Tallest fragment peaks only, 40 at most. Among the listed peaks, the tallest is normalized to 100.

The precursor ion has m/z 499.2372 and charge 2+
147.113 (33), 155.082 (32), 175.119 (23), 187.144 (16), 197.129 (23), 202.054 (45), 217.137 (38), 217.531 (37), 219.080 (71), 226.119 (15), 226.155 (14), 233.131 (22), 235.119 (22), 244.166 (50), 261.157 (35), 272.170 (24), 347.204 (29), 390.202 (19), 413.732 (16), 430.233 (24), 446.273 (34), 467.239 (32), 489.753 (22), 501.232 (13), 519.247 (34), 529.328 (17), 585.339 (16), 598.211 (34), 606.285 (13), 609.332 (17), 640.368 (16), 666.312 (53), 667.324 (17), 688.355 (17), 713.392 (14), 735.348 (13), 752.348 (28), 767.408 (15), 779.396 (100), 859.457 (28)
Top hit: AM(+15.99)LFEENK - very high, 99%
Modifications: oxidation on M2 | Molecular formula: C43H68N10O15S | Calculated mass: 996.4586 Da | Precursor error: +1.2 ppm | Explained intensity: 38% | Protein: Serine/threonine-protein kinase MRCK beta (CDC42BPB, E1BP72) | Residues: 767-774 | Species: Bos taurus
Interpreted peaks: {"147.113": "y1+", "261.157": "y2+", "390.202": "y3+", "519.247": "y4+", "666.312": "y5+", "779.396": "y6+", "219.080": "b2+", "501.232": "y4-H2O+", "155.082": "b2-CH4SO+", "467.239": "precursor-CH4SO++"}

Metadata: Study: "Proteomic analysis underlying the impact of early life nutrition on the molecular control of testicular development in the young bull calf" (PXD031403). Taxonomy: Bos taurus. The sample: material: testes parenchyma. The peptides result from digestion with trypsin. The instrument was Q Exactive, and the fragmentation method was HCD.